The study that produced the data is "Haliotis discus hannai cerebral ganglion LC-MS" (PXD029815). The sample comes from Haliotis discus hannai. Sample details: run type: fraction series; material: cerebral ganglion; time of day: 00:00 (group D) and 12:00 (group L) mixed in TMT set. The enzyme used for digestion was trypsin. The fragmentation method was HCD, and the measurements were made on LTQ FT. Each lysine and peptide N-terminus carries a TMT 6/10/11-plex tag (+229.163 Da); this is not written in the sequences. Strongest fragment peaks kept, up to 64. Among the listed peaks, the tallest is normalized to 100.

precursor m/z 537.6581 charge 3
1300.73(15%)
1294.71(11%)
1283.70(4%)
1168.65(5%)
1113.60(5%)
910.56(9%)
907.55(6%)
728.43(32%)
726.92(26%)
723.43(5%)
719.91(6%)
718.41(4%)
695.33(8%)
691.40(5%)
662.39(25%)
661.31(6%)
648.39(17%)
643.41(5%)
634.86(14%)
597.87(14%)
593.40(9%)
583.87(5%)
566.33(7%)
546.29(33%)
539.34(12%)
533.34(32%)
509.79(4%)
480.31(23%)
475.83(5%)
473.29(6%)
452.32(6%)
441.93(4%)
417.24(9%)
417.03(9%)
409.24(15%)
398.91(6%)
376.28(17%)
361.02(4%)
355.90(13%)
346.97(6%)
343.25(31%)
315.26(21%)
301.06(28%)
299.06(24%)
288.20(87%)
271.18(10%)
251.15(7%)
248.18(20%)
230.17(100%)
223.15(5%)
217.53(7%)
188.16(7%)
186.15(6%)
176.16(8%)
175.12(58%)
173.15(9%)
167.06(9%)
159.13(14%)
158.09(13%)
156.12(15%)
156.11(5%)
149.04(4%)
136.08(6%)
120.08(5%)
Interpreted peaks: 230.17 is whole tag, 288.20 is y2, 175.12 is y1, 546.29 is y4, 533.34 is b5++, 343.25 is b1, 662.39 is b7++, 480.31 is b2, 315.26 is a1, 634.86 is y8++, 597.87 is b6++, 158.09 is y1-NH3, 271.18 is y2-NH3, 593.40 is b3, 417.24 is y3, 566.33 is y7++, 251.15 is internal-HL, 452.32 is a2, 661.31 is y5, 473.29 is internal-KD, 475.83 is b4++, 223.15 is internal-HL-CO, 723.43 is internal-HLKD, 509.79 is y6++
Interpretation: LHLKDEEIR (high, 99%)
Mods: only the fixed ones
Molecular formula: C66[13C]8H125N17[15N]2O20
Calculated monoisotopic mass: 1609.9557 Da
Mass error: -2.0 ppm
Intensity explained: 56%
Backbone bonds with an ion: 8 of 8
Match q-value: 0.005
From protein: Hemocyanin type 1 (A0A7R6RYX0)
Protein positions: 3285-3293
Measured neutral mass: 1609.952 Da
Peptide ends: one end was not made by the enzyme
Order taken from the database: none